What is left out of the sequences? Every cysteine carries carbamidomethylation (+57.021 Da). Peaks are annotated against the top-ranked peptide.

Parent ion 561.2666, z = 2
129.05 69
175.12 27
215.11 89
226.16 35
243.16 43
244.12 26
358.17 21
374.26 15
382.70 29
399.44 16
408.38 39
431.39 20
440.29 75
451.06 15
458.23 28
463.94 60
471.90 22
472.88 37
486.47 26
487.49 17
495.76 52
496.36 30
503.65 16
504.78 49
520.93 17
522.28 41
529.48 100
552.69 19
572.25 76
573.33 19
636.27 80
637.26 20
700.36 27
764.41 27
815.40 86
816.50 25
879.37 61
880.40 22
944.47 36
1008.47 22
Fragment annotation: 215.11 a2, 636.27 y5, 440.29 y7^2+, 879.37 y7, 504.78 y8^2+, 243.16 b2, 522.28 y4, 382.70 y6^2+, 764.41 y6, 175.12 y1, 880.40 y7 iso1, 1008.47 y8, 358.17 b3, 637.26 y5 iso1, 431.39 y7-H2O^2+
Peptide matches:
  IEDKNAM(ox)ER	0.99
Elemental formula: C44H76N14O18S
Calculated mass: 1120.5183 Da
Mass error: +0.3 ppm
Matched intensity: 41%
Cleavages seen: 6 of 8
From protein: Uncharacterized protein YciO (yciO, P0AFR4)
Order not shown by the fragments: A6-E8

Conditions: The specimen is from Escherichia coli. Recorded for this sample: material: cell pellet; medium: Mueller-Hinton II broth; time: overnight culture. enzyme=trypsin. Instrument used: Orbitrap Fusion Lumos. Fragmentation used: HCD. The fragment scans are low resolution (about ±0.5 m/z).